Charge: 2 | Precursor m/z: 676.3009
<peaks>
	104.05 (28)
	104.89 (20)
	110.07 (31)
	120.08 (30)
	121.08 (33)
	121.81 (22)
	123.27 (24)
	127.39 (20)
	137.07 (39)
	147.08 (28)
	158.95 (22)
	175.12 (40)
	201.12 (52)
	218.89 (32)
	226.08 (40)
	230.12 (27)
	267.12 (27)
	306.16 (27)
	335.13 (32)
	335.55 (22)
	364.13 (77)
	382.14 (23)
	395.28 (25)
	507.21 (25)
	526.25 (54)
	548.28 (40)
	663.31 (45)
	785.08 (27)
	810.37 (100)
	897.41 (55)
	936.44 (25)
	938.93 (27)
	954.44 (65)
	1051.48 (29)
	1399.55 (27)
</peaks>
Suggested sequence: ENGPGSFDELMR
Confidence: 0.99
Other candidates: -
Elemental formula: C56H86N16O21S | Precursor error: -0.1 ppm | Bonds covered: 8 of 11 | Protein: HVA22-like protein (LOC112277669, A9TSJ6) | Residues: 137-148 | Protein's organism: Physcomitrium patens | Measured neutral mass: 1350.587 Da | Residues whose order the peaks leave open: E1-G3, E9-L10
Peak identities: immonium M 104.05 | immonium F 120.08 | y1 175.12 | b2-H2O 226.08 | y2 306.16 | y9++ 526.25 | y4 548.28 | y5 663.31 | y6 810.37 | y7 897.41 | y8-H2O 936.44 | y8 954.44 | y9 1051.48

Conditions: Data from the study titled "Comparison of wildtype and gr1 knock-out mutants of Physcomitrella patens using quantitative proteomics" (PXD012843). This one is from Physcomitrium patens. 15N metabolic labelling of protonema, mill homogenisation, SDS extraction, FASP tryptic digestion; nanoLC C18 50 cm gradient on Q Exactive Plus, positive mode, top-12 HCD data-dependent acquisition. Conditions of this sample: material: protonema; treatment: high light; time: 1 h; mixed genotypes: wild type background (plastid roGFP2 sensor line) and gr1 knockout. Proteins were digested with trypsin. The spectra were recorded with HCD fragmentation.